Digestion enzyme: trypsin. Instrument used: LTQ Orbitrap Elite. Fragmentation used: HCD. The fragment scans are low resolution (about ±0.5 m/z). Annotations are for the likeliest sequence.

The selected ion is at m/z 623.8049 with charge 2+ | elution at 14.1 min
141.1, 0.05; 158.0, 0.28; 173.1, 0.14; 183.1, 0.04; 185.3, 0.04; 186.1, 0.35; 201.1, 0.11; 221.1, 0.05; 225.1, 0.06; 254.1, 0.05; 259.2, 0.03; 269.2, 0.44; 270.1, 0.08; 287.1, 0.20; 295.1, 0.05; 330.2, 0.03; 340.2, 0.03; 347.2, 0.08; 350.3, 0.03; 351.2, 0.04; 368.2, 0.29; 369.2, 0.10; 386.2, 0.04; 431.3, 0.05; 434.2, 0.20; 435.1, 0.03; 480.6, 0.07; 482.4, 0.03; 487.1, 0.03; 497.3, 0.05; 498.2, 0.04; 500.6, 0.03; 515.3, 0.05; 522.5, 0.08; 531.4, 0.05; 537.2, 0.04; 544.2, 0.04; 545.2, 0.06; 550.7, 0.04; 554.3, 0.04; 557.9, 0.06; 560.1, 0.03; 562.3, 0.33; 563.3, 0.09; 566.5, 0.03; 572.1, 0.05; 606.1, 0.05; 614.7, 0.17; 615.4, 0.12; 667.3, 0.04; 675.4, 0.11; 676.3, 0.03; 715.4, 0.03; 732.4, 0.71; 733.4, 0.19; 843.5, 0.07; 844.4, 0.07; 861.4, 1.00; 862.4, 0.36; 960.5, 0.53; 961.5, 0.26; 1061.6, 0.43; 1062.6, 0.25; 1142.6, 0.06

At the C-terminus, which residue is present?
D, aspartate.

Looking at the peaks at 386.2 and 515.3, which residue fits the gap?
Gap of 129.1 observed, consistent with residue mass 129.0 for glutamate (E).

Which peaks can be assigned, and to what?
158.0 [a2] | 186.1 [b2] | 259.2 [a3] | 269.2 [b3-H2O] | 287.1 [b3] | 330.2 [y3-NH3] | 347.2 [y3] | 368.2 [b4-H2O] | 386.2 [b4] | 431.3 [y8²⁺] | 434.2 [y4] | 435.1 [y4 M+1] | 497.3 [b5-H2O] | 515.3 [b5] | 522.5 [y10-H2O²⁺] | 531.4 [y10²⁺] | 545.2 [y5-NH3] | 554.3 [b6-H2O] | 562.3 [y5] | 563.3 [y5 M+1] | 614.7 [parent-H2O²⁺] | 667.3 [b7-H2O] | 675.4 [y6] | 676.3 [y6 M+1] | 715.4 [y7-NH3] | 732.4 [y7] | 733.4 [y7 M+1] | 843.5 [y8-H2O] | 844.4 [y8-NH3] | 861.4 [y8] | 862.4 [y8 M+1] | 960.5 [y9] | 961.5 [y9 M+1] | 1061.6 [y10] | 1062.6 [y10 M+1]

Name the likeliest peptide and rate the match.
NATVEGIQSGRD
Reliability: almost certain